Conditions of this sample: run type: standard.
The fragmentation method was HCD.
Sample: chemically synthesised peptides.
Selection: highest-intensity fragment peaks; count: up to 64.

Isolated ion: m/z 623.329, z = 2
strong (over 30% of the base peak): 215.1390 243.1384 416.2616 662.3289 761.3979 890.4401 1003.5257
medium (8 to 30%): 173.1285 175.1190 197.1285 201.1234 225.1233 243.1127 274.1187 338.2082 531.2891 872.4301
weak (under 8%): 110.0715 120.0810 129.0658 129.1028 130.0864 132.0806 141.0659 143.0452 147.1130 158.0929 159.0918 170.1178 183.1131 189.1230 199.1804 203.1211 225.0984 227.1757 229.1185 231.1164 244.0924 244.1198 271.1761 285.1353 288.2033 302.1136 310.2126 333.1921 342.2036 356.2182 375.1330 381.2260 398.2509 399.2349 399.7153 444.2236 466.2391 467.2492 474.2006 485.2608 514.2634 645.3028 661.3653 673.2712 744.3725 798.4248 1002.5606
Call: ELLEVMDQLR
Match probability: 99%
Matched intensity: 71%
Cleavages seen: 8 of 9
Measured neutral mass: 1244.643 Da
Order taken from the database: E1-L2
Labelled peaks: {"y1-NH3": 158.0929, "y1": 175.1190, "int LL-CO": 199.1804, "int EV-CO": 201.1234, "int VM-CO": 203.1211, "a2": 215.1390, "b2-H2O": 225.1233, "int LL": 227.1757, "int EV": 229.1185, "int VM": 231.1164, "int DQ": 244.0924, "y2-NH3": 271.1761, "y2": 288.2033, "b3-H2O": 338.2082, "int LEV": 342.2036, "b3": 356.2182, "int MDQ": 375.1330, "y3-H2O": 398.2509, "y3-NH3": 399.2349, "y3": 416.2616, "b4-H2O": 467.2492, "int VMDQ": 474.2006, "b4": 485.2608, "y4-NH3": 514.2634, "y4": 531.2891, "y5-NH3": 645.3028, "y5": 662.3289, "y6-NH3": 744.3725, "y6": 761.3979, "y7-H2O": 872.4301, "y7": 890.4401, "y8": 1003.5257}